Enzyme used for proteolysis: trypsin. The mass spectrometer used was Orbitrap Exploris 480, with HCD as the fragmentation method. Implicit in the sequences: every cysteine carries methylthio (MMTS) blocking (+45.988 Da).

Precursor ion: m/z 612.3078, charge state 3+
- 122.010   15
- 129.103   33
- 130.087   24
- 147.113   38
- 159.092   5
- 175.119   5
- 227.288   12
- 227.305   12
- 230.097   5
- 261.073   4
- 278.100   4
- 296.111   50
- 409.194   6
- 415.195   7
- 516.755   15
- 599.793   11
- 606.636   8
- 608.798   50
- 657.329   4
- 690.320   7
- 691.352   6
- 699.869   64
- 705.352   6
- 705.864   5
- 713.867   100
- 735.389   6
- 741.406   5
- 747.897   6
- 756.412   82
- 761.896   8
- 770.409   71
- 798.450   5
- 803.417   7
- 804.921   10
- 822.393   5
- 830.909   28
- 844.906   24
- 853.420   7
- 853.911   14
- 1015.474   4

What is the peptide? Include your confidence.
REEFQWRPSPLLCK
Reliability: 0.99
Lower-ranked matches: nothing close

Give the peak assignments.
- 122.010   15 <?>
- 129.103   33 <y(1)-H2O>
- 130.087   24 <y(1)-NH3>
- 147.113   38 <y(1)>
- 159.092   5 <immonium W>
- 175.119   5 <?>
- 227.288   12 <?>
- 227.305   12 <?>
- 230.097   5 <?>
- 261.073   4 <?>
- 278.100   4 <y(2)-H2O>
- 296.111   50 <y(2)>
- 409.194   6 <y(3)>
- 415.195   7 <b(3)>
- 516.755   15 <b(7)²⁺>
- 599.793   11 <b(9)-H2O²⁺>
- 606.636   8 <p-NH3³⁺>
- 608.798   50 <b(9)²⁺>
- 657.329   4 <b(10)²⁺>
- 690.320   7 <b(5)>
- 691.352   6 <?>
- 699.869   64 <?>
- 705.352   6 <b(11)-NH3²⁺>
- 705.864   5 <?>
- 713.867   100 <b(11)²⁺>
- 735.389   6 <?>
- 741.406   5 <?>
- 747.897   6 <?>
- 756.412   82 <?>
- 761.896   8 <b(12)-NH3²⁺>
- 770.409   71 <b(12)²⁺>
- 798.450   5 <?>
- 803.417   7 <y(7)>
- 804.921   10 <?>
- 822.393   5 <?>
- 830.909   28 <y(13)-H2O²⁺>
- 844.906   24 <b(13)²⁺>
- 853.420   7 <?>
- 853.911   14 <?>
- 1015.474   4 <b(7)-NH3>

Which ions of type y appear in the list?
y1, y2, y3 and y7.

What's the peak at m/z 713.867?
At m/z 713.867: b(11)²⁺, corresponding to the first 11 residues (REEFQWRPSPL), charge 2+.